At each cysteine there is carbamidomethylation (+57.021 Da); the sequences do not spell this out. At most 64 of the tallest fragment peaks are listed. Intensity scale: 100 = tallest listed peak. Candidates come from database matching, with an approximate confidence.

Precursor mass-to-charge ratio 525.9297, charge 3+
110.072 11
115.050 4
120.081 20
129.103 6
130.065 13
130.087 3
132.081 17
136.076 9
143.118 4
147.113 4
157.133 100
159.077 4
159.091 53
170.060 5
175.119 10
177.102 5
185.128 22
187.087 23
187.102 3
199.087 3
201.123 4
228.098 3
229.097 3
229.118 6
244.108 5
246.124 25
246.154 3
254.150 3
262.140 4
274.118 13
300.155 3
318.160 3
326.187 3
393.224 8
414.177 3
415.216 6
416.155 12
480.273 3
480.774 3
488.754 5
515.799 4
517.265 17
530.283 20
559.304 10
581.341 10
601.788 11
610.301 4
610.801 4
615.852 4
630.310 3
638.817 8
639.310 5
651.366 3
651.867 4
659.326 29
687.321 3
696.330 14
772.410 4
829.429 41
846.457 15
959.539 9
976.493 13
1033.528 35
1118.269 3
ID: AIDGWGFGIEHFAR
Match confidence: 99%
Close rivals: none in contention
Modified residues: none
Elemental formula: C74H102N20O19
Calculated mass: 1574.7630 Da
Backbone bonds with an ion: 12 of 13
Protein's organism: Homo sapiens
Observed mass: 1574.767 Da
Assignments: 110.072 = Imm-H, 120.081 = Imm-F, 157.133 = a2+, 159.091 = Imm-W, 175.119 = y1+, 185.128 = b2+, 201.123 = int. ID-CO, 229.118 = int. ID, 244.108 = int. GW, 246.154 = y2+, 300.155 = b3+, 393.224 = y3+, 414.177 = int. EHF, 415.216 = y7++, 416.155 = int. DGWG, 488.754 = y8++, 517.265 = y9++, 530.283 = y4+, 601.788 = y10-NH3++, 610.301 = y10++, 610.801 = y10++ 13C, 638.817 = y11++, 659.326 = y5+, 687.321 = y12-H2O++, 696.330 = y12++, 772.410 = y6+, 829.429 = y7+, 976.493 = y8+, 1033.528 = y9+

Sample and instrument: The analysed material came from Homo sapiens. Sample details: material: peripheral blood mononuclear cell nuclear extract; treatment: none (nuclear proteome); extract: nuclear extract, FASP digest; method: label-free, SAX fractionation; fraction: SAX pH 4. Fragmentation: HCD.